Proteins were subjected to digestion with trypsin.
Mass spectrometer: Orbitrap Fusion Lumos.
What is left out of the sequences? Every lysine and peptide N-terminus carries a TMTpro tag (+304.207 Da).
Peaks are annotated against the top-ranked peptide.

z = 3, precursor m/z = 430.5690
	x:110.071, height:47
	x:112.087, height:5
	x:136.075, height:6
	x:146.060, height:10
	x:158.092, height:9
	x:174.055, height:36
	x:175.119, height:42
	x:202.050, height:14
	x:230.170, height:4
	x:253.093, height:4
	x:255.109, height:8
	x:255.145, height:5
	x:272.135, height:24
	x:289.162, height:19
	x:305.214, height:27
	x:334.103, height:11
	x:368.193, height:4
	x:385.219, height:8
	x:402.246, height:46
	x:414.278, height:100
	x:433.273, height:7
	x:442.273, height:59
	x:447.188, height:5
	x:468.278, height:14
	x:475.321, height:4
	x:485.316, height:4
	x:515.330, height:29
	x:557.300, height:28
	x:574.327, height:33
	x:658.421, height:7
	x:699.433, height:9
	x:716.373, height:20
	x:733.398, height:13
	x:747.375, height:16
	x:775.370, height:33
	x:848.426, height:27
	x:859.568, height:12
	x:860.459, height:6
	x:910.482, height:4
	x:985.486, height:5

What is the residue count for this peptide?
It has 7 residues.

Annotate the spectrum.
110.071 -> immonium H; 112.087 -> immonium R-17; 158.092 -> y1-17; 175.119 -> y1; 272.135 -> y2-17; 289.162 -> y2; 305.214 -> cleaved tag; 334.103 -> internal DW[Dioxidation]; 385.219 -> y3-17; 402.246 -> y3; 414.278 -> a1; 442.273 -> b1; 447.188 -> internal DW[Dioxidation]I; 515.330 -> y4; 557.300 -> b2; 716.373 -> y5-17; 733.398 -> y5; 747.375 -> a3; 775.370 -> b3; 848.426 -> y6

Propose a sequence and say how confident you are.
HDW[Dioxidation]IINR, probable

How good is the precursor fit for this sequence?
Referenced to the computed m/z of 430.5689, the error is +0.2 ppm.

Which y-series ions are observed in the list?
y1, y2, y3, y4, y5 and y6.

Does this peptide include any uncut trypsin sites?
Missed cleavages: none.